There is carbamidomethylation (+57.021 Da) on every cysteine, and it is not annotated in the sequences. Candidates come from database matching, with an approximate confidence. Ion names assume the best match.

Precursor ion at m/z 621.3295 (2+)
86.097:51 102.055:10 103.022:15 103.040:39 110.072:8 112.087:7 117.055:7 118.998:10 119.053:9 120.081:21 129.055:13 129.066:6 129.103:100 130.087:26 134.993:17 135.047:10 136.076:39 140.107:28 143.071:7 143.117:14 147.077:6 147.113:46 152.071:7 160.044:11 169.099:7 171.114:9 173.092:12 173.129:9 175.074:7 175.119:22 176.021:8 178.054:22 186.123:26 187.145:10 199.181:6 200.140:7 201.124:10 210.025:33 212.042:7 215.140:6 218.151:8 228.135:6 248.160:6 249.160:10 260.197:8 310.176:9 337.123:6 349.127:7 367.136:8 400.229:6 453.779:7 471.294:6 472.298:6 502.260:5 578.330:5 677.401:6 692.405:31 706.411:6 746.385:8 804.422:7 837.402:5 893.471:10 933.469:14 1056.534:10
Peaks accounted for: {"147.11": "y1 +K", "578.33": "y5", "677.40": "y6 +V", "893.47": "y8 +SE", "1056.53": "y9 +Y", "186.12": "b2 +GK", "129.10": "y1-H2O", "130.09": "y1-NH3", "169.10": "b2-NH3", "102.06": "imm(E)", "120.08": "imm(F)", "136.08": "imm(Y)"}
Rank 1: GKYSEVFQGVK
Estimated probability: 99%
Modifications: none; Monoisotopic mass: 1240.6452 Da; Mass error: -0.6 ppm; Share of listed intensity explained: 34%; Bonds covered: 5 of 10; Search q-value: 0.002; Taxon: Saccharomyces cerevisiae; Order not fixed by the main ion series: G1-K2, S4-E5, F7-V10

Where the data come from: The study's record names Chlamydomonas reinhardtii and Saccharomyces cerevisiae. Sample details: material: cell lysate; medium: full medium with 2% glucose; extract: GFP-Trap co-immunoprecipitation, on-bead tryptic digest. Digest: trypsin. The peptides were measured on Q Exactive HF. Note that fragments of known charge are reported as if singly charged.